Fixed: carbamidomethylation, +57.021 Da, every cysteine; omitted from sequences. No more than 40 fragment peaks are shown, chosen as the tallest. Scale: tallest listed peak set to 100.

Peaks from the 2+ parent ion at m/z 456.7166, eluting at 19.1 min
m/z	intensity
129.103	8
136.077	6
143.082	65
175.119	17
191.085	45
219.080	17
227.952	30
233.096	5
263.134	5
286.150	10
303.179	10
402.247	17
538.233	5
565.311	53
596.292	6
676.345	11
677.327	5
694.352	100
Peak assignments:
ion	m/z
y1 +R	175.12
y2 +Q	303.18
y3 +V	402.25
y4 +Y	565.31
y5 +E	694.35
b2 +SM	219.08
y2-NH3	286.15
y5-H2O	676.35
y5-NH3	677.33
a2	191.09
imm(Y)	136.08
Top hit: SMEYVQR (99%)
Molecular formula: C38H61N11O13S
Calculated monoisotopic mass: 911.4171 Da
Matched intensity: 70%
Backbone bonds with an ion: 5 of 6
Protein match: Sprouty-related, EVH1 domain-containing protein 1 (Spred1, Q924S8)
Organism: Mus musculus
Measured neutral mass: 911.419 Da
Order not fixed by the main ion series: S1-M2

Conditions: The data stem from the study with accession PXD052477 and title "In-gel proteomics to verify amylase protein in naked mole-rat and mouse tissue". Species listed for the study: Mus musculus and Heterocephalus glaber. Experimental condition: extract: in-gel tryptic digest. Proteolysis was carried out with trypsin. MS/MS on Orbitrap Exploris 480, fragmentation by HCD.